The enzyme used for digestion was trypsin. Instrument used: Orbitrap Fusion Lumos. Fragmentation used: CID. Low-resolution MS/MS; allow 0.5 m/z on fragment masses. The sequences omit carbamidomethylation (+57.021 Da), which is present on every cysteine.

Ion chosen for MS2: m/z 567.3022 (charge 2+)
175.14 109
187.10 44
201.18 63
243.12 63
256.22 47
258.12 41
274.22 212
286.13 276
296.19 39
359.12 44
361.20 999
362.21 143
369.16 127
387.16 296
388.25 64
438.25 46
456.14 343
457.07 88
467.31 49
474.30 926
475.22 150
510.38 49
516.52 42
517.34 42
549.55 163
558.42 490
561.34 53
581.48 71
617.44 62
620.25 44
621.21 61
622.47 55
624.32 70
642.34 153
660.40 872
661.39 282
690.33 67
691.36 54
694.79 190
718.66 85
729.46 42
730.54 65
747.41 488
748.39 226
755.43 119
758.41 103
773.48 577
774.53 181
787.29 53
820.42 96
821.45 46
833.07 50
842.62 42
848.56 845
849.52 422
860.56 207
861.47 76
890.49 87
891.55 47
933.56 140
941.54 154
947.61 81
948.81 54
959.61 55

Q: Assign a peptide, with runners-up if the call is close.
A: ADVTSWLSVR (prob. 99%)

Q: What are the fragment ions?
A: 175.14 is y1+, 187.10 is b2+, 256.22 is y2-H2O+, 258.12 is a3+, 274.22 is y2+, 286.13 is b3+, 359.12 is a4+, 361.20 is y3+, 362.21 is y3+ 13C, 369.16 is b4-H2O+, 387.16 is b4+, 388.25 is b4+ 13C, 456.14 is b5-H2O+, 457.07 is b5-H2O+ 13C, 474.30 is y4+, 475.22 is y4+ 13C, 558.42 is precursor-H2O++, 642.34 is b6-H2O+, 660.40 is y5+, 661.39 is y5+ 13C, 729.46 is y6-H2O+, 747.41 is y6+, 748.39 is y6+ 13C, 755.43 is b7-H2O+, 773.48 is b7+, 774.53 is b7+ 13C, 848.56 is y7+, 849.52 is y7+ 13C, 860.56 is b8+, 861.47 is b8+ 13C, 941.54 is b9-H2O+, 947.61 is y8+, 948.81 is y8+ 13C, 959.61 is b9+